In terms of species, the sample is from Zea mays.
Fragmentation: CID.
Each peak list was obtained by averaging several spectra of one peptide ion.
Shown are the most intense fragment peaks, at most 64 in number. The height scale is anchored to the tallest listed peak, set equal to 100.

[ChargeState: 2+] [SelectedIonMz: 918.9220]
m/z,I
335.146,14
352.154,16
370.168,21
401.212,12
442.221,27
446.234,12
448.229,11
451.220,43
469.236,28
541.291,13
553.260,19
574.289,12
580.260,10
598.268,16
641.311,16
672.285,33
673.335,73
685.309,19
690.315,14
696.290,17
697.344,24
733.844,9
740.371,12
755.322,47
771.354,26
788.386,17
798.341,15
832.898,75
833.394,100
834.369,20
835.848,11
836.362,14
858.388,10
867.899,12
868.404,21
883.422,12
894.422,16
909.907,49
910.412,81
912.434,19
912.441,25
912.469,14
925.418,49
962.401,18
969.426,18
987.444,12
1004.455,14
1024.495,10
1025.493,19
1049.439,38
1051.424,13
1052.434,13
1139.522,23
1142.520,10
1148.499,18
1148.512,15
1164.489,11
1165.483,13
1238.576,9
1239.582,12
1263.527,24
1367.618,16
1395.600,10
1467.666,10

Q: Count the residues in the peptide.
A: 15 residues long.

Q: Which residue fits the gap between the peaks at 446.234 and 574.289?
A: The separation is 128.055, consistent with glutamine (Q) at residue mass 128.059.

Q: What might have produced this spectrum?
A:
1) QLGFQDVSEC[Carbamidomethyl]PQLC[Carbamidomethyl]R | almost certain

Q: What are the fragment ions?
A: y2 335.15 | y3 448.23 | y5 673.34 | y7 962.40 | y8 1049.44 | y9 1148.51 | y10 1263.53 | y11++ 696.29 | y13++ 798.34 | b4 446.23 | b5 574.29 | b7 788.39 | b9 1004.46 | b10 1164.49 | b6-NH3 672.29 | b7-NH3 771.35 | b8-NH3 858.39 | b9-NH3 987.44 | precursor-H2O++ 909.91 | precursor-NH3++ 910.41 | b10 isotope 1165.48

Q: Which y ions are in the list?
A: y2, y3, y5, y7, y8, y9, y10, y11 and y13.

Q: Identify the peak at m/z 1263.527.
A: The annotation at m/z 1263.527 is y10, which stands for the last 10 residues (DVSECPQLCR), charge 1+.

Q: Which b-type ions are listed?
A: b4, b5, b7, b9 and b10.